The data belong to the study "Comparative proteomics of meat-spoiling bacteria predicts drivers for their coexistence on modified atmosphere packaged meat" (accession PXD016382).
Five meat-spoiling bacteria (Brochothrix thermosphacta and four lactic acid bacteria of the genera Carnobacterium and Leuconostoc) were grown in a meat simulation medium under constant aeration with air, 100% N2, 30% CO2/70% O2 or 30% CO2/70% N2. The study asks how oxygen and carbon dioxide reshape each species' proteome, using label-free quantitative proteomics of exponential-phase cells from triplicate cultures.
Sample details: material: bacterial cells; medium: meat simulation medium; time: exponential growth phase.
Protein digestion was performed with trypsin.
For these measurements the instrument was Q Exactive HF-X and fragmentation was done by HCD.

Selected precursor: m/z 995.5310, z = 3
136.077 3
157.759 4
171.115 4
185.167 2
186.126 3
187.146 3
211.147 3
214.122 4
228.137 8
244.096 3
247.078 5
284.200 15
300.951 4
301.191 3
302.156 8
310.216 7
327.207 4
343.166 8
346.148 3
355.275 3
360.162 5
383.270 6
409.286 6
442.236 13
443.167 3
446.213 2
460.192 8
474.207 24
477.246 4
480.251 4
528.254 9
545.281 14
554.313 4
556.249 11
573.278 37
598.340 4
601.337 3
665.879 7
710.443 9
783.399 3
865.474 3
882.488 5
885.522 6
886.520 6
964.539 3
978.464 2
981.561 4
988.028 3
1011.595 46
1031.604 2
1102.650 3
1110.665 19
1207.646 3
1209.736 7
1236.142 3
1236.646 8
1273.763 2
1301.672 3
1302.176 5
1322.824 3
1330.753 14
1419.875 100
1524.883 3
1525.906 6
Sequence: GLLVMGPDC(+57.02)GTGIINGVPMAFTNIVRPGK - highly likely, 90%
Precursor error: +8.9 ppm
Bond coverage: 9 of 28
Measured neutral mass: 2983.571 Da
Residues the ladder does not order: G1-L2, P7-V17, P18-M19, F21-R26, P27-K29
Fragment assignments: y3 at 301.191; y9 at 1031.604; y10 at 1102.650; y12 at 1330.753; y12 2+ at 665.879; y23 2+ at 1207.646; y24 2+ at 1236.142; y25 2+ at 1301.672; b2 at 171.115; b3 at 284.200; b4 at 383.270; y2-H2O at 186.126; a4 at 355.275; y24 2+ M+1 at 1236.646; y25 2+ M+1 at 1302.176